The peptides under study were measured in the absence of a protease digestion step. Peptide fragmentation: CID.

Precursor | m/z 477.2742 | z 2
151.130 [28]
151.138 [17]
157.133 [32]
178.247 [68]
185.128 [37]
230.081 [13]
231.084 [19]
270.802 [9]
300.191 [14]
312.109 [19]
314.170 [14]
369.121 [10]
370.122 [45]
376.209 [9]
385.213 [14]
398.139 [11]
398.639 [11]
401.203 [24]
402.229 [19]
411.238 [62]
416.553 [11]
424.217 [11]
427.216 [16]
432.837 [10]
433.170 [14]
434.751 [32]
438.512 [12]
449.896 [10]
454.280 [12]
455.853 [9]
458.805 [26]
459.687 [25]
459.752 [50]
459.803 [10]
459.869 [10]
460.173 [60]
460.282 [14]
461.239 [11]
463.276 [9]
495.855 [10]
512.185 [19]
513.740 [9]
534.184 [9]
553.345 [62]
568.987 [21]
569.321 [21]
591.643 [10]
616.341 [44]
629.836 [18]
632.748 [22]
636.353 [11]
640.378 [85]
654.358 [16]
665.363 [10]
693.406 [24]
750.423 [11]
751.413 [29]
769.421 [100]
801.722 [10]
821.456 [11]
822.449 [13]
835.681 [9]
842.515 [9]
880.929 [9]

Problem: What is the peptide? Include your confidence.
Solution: ALESPRPAL
Match confidence: 99%

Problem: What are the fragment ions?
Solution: a2 at 157.13; b2 at 185.13; y3 at 300.19; b3 at 314.17; b7²⁺ at 376.21; y7²⁺ at 385.21; b4 at 401.20; LESP internal at 427.22; y5 at 553.35; b6-H2O at 636.35; y6 at 640.38; b6 at 654.36; b7 at 751.41; y7 at 769.42; b8 at 822.45

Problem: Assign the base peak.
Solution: m/z 769.421 is y7: the last 7 residues (ESPRPAL), charge 1+.

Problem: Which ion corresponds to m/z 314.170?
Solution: The annotation at m/z 314.170 is b3, which stands for the first 3 residues (ALE), charge 1+.

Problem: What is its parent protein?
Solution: Na(+)/H(+) exchange regulatory cofactor NHE-RF1 (NHERF1, O14745), residues 277 to 285.

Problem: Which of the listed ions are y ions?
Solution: y3, y5, y6 and y7.